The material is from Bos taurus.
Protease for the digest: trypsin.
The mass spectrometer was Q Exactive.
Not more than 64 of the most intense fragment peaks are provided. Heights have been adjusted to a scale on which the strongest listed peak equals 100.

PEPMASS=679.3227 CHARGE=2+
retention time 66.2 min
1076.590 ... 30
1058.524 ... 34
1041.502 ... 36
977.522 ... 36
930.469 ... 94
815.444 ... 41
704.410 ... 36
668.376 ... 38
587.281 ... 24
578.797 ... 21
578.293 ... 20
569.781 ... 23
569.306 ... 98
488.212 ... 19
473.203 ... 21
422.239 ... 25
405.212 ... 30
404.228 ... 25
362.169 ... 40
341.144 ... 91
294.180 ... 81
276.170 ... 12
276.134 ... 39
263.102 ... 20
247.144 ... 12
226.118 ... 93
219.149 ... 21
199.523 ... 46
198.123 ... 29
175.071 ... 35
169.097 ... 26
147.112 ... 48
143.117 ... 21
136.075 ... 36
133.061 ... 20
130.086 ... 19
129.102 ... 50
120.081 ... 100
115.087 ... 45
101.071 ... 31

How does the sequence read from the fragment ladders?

For the precursor at m/z 679.3227 in charge state 2+, the neutral mass is 1356.631 Da.

From a start of water plus a proton (19.018), the y ions read from the C-terminal end:
y1 147.112: +128.094 = K
y2 294.180: +147.068 = F
y3 422.239: +128.059 = Q
y4 569.306: +147.067 = F
y5 668.376: +99.070 = V
y6 815.444: +147.068 = F
y7 930.469: +115.025 = D
y8 1058.524: +128.055 = Q
The whole peptide (MH+) lies 299.11 above the last y ion, matching unidentified residues

Partial sequence: [299.11 Da]QDFVFQFK.

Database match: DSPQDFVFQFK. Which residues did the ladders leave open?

DSP accounts for the 299.11 gap (calc. 299.112).
The whole peptide comes to 1356.635 Da, against 1356.631 measured.

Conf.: confident
Ion assignments:
120.08 → imm. F
569.31 → y4
930.47 → y7
226.12 → internal PQ
341.14 → internal PQD
294.18 → y2
129.10 → y1-18
147.11 → y1
815.44 → y6
362.17 → internal DFV
276.13 → internal FQ
668.38 → y5
1041.50 → y8-17
175.07 → a2
1058.52 → y8
101.07 → imm. Q
405.21 → y3-17
198.12 → internal PQ-28
404.23 → y3-18
422.24 → y3
587.28 → internal PQDFV
569.78 → y9-17(2+)
219.15 → internal FV-28
578.80 → y9(2+) M+1
263.10 → internal DF
578.29 → y9(2+)
488.21 → internal PQDF
130.09 → y1-17
247.14 → internal FV
276.17 → y2-18